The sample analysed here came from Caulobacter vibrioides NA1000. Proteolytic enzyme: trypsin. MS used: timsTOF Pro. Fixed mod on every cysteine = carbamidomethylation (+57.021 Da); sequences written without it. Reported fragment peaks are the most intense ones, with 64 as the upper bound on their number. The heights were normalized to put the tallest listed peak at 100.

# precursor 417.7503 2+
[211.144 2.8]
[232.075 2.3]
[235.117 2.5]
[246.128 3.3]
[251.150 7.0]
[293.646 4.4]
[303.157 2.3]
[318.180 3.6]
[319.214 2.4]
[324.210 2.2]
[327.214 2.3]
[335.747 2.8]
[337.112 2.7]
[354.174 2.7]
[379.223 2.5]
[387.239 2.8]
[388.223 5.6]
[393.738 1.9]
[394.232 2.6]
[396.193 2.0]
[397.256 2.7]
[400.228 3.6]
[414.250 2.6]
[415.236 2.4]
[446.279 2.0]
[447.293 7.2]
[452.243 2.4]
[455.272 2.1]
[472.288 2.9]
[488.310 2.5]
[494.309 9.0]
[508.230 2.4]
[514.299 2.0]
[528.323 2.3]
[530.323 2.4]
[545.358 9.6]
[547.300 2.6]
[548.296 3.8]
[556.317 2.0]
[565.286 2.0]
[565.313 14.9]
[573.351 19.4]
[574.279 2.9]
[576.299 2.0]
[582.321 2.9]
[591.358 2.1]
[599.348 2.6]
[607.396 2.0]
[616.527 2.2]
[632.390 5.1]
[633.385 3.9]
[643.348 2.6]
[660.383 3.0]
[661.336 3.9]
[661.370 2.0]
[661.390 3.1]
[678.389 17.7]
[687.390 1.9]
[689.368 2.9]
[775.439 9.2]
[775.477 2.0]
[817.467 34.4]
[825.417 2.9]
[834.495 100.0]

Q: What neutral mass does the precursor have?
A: Mass (neutral) 833.486 Da, computed as (m/z − 1.00728) × 2.

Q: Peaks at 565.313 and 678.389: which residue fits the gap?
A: It works out to 113.076, which fits leucine or isoleucine (L/I) (residue mass 113.084).

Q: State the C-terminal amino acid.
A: Arginine, R.

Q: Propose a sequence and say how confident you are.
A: RLGFVSR
Match probability: 95%

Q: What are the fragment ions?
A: 327.214: b3 | 545.358: a5 | 547.300: y5-H2O | 565.313: y5 | 573.351: b5 | 632.390: a6 | 660.383: b6 | 661.370: y6-NH3 | 678.389: y6 | 834.495: precursor

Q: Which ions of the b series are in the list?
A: b3, b5 and b6.

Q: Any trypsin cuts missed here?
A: Number missed: 1, directly after R1.

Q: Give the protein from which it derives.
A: DNA ligase (ligA, B8H5Y7), residues 311 to 317.